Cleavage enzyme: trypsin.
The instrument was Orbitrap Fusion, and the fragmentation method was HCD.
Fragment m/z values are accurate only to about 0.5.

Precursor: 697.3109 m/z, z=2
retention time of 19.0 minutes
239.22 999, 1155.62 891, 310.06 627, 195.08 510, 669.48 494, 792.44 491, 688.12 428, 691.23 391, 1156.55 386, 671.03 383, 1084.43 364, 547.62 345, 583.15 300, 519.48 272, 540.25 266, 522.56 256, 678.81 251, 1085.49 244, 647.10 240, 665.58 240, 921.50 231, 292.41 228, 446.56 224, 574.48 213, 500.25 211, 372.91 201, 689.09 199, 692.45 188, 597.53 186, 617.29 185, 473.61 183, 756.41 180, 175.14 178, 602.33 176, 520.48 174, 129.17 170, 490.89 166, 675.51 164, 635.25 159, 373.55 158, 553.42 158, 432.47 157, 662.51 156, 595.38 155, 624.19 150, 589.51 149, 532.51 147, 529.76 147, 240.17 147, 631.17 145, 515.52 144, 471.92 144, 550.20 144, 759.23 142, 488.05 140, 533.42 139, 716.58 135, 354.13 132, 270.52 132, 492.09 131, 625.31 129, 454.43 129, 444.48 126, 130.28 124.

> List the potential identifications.
THAYETGDAAAMR
Posterior probability: 99%

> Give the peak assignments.
  175.14 y1 +R
  519.48 y5
  691.23 y7 +GD
  792.44 y8 +T
  921.50 y9 +E
  1084.43 y10 +Y
  1155.62 y11 +A
  647.10 y12^2 +H
  239.22 b2 +TH
  310.06 b3 +A
  602.33 b5 +YE
  574.48 a5
  688.12 prec-18^2
  1085.49 y10 isotope
  1156.55 y11 isotope

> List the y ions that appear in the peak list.
y1, y5, y7, y8, y9, y10, y11 and y12.

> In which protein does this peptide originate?
Purine nucleoside phosphorylase (xapA, Q8VMV0), residues 80 to 92.

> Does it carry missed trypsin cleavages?
None were missed.

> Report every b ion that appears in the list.
b2, b3 and b5.